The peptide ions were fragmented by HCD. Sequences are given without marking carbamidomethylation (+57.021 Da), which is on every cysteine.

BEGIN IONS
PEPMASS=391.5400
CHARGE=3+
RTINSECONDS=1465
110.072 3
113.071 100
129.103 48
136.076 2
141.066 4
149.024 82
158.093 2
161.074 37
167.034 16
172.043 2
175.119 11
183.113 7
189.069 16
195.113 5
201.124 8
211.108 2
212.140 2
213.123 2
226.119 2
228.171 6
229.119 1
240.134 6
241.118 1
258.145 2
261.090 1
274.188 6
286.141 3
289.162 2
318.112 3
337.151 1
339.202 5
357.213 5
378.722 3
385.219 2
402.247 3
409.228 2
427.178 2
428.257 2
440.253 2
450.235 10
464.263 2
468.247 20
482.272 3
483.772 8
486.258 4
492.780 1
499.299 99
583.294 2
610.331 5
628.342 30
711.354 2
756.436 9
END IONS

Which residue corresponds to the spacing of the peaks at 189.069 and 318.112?
The interval measures 129.043 and matches glutamate (E), residue mass 129.043.

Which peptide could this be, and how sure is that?
GMEVKEPQVR 99%

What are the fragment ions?
y(1) +R at 175.119 | y(2) +V at 274.188 | y(3) +Q at 402.247 | y(4) +P at 499.299 | y(5) +E at 628.342 | y(6) +K at 756.436 | y(6)++ at 378.722 | y(7)++ +V at 428.257 | y(8)++ +E at 492.780 | b(2) +GM at 189.069 | b(3) +E at 318.112 | y(1)-NH3 at 158.093 | y(3)-NH3 at 385.219 | y(4)-NH3 at 482.272 | y(5)-H2O at 610.331 | y(8)-H2O++ at 483.772 | a(2) at 161.074 | internal EVK-H2O at 339.202 | internal EVK at 357.213 | internal EVKE at 486.258

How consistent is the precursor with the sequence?
The calculated value is m/z 391.5413, and the resulting error is -3.2 ppm.

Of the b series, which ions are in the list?
b2 and b3.

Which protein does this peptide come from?
Diphthine methyltransferase (DPH7, Q9BTV6), residues 53 to 62.

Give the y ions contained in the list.
y1, y2, y3, y4, y5, y6, y7 and y8.